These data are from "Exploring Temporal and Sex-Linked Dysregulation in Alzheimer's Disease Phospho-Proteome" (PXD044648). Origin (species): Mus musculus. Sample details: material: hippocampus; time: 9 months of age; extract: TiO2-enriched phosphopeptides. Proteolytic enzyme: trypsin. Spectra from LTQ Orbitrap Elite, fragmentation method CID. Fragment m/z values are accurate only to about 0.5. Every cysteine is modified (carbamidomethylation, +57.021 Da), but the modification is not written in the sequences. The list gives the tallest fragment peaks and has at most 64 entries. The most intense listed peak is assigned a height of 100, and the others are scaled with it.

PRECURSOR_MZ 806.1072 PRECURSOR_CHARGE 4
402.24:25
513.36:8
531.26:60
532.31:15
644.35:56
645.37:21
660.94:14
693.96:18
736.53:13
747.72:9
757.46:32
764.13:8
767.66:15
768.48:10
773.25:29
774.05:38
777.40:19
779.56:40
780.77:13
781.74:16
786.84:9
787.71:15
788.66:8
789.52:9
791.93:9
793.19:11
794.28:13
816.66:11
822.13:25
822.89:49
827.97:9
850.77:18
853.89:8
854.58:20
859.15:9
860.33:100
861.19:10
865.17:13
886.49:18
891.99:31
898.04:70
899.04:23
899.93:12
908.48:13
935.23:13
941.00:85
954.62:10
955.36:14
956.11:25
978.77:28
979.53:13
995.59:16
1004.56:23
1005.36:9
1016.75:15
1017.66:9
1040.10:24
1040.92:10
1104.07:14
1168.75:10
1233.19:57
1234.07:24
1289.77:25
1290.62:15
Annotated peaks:
| m/z | ion |
|---|---|
| 402.24 | y3 +INR |
| 531.26 | y4 +E |
| 644.35 | y5 +L |
| 757.46 | y6 +I |
| 886.49 | y7 +E |
| 793.19 | y13++ |
| 1004.56 | b17++ |
| 1040.10 | b18++ +A |
| 1104.07 | b19++ +Q |
| 1168.75 | b20++ +E |
| 779.56 | b20+++ |
| 1233.19 | b21++ +E |
| 1289.77 | b22++ +I |
| 860.33 | b22+++ |
| 898.04 | b23+++ +L |
| 941.00 | b24+++ +E |
| 955.36 | b17-H3PO4++ |
| 781.74 | p-H3PO4++++ |
| 532.31 | y4 iso1 |
| 645.37 | y5 iso1 |
Rank 1: SVVNS(ph)PHHS(ph)TQSDTCPLAQEEILEINR, 25% or SVVNS(ph)PHHSTQS(ph)DTCPLAQEEILEINR, 20% or S(ph)VVNS(ph)PHHSTQSDTCPLAQEEILEINR, 15% or SVVNS(ph)PHHSTQSDT(ph)CPLAQEEILEINR, 10%
The fragments leave the site open.
Observed mass: 3220.400 Da